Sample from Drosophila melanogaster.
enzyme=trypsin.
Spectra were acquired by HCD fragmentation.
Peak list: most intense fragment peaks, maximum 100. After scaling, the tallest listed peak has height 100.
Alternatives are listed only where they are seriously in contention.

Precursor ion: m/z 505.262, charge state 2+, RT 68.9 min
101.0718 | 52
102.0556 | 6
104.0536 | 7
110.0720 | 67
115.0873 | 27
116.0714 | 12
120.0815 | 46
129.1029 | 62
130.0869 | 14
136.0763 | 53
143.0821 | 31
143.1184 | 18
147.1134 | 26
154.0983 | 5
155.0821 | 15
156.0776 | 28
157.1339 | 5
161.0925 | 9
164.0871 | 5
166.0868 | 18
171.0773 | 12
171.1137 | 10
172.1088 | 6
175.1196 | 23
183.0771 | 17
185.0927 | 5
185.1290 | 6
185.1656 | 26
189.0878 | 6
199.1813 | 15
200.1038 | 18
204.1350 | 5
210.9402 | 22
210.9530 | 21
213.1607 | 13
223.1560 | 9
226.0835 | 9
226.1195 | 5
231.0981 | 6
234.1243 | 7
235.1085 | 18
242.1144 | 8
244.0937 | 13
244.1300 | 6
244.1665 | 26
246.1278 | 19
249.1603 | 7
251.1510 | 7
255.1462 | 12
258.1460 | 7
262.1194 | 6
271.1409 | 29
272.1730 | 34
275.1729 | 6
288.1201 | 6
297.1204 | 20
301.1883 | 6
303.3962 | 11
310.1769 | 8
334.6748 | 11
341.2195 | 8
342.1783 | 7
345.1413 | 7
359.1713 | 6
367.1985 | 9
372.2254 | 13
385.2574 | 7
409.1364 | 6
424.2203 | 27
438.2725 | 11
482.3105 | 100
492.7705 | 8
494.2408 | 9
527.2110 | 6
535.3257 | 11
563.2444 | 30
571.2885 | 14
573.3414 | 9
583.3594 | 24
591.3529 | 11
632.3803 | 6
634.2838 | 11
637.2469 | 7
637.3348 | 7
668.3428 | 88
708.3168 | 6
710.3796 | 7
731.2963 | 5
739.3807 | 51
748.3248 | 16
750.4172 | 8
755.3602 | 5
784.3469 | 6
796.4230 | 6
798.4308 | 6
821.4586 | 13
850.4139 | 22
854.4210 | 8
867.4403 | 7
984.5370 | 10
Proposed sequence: AAQAPFGGYK [99%]
Mods: none
Molecular formula: C47H68N12O13
Monoisotopic mass: 1008.5029 Da
Share of listed intensity explained: 37%
Cleavages seen: 8 of 9
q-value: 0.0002
Measured neutral mass: 1008.509 Da
Labelled peaks:
- 101.0718: imm Q
- 115.0873: a2
- 120.0815: imm F
- 129.1029: y1-H2O
- 130.0869: y1-NH3
- 136.0763: imm Y
- 143.0821: b2
- 147.1134: y1
- 262.1194: int. FGG
- 271.1409: b3
- 310.1769: y2
- 334.6748: y6 2+
- 342.1783: b4
- 359.1713: int. PFGG
- 367.1985: y3
- 424.2203: y4
- 571.2885: y5
- 668.3428: y6
- 739.3807: y7
- 850.4139: y8-NH3
- 867.4403: y8